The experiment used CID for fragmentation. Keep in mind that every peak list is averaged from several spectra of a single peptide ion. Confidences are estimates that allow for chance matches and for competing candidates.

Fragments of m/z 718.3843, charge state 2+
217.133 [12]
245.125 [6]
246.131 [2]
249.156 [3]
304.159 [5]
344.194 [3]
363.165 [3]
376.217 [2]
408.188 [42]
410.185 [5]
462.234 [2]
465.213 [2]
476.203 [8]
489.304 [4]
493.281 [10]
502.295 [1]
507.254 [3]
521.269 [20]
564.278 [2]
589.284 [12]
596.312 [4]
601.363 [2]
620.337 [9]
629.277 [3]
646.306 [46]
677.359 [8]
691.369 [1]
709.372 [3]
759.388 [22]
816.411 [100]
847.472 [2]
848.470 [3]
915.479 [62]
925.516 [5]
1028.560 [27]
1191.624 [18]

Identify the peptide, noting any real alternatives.
MLYIVGLGLGDER
Probability: 99%

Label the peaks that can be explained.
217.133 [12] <a2>
245.125 [6] <b2>
246.131 [2] <b2 M+1>
249.156 [3] <unknown>
304.159 [5] <y2>
344.194 [3] <unknown>
363.165 [3] <unknown>
376.217 [2] <int. YIV>
408.188 [42] <b3>
410.185 [5] <unknown>
462.234 [2] <unknown>
465.213 [2] <unknown>
476.203 [8] <y4>
489.304 [4] <int. LYIV>
493.281 [10] <a4>
502.295 [1] <unknown>
507.254 [3] <unknown>
521.269 [20] <b4>
564.278 [2] <unknown>
589.284 [12] <y5>
596.312 [4] <y11^2>
601.363 [2] <unknown>
620.337 [9] <b5>
629.277 [3] <y6-NH3>
646.306 [46] <y6>
677.359 [8] <b6>
691.369 [1] <unknown>
709.372 [3] <parent-H2O^2>
759.388 [22] <y7>
816.411 [100] <y8>
847.472 [2] <b8>
848.470 [3] <unknown>
915.479 [62] <y9>
925.516 [5] <unknown>
1028.560 [27] <y10>
1191.624 [18] <y11>

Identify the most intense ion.
The peak at m/z 816.411 belongs to y8, i.e. the last 8 residues (GLGLGDER), charge 1+.

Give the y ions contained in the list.
y2, y4, y5, y6, y7, y8, y9, y10 and y11.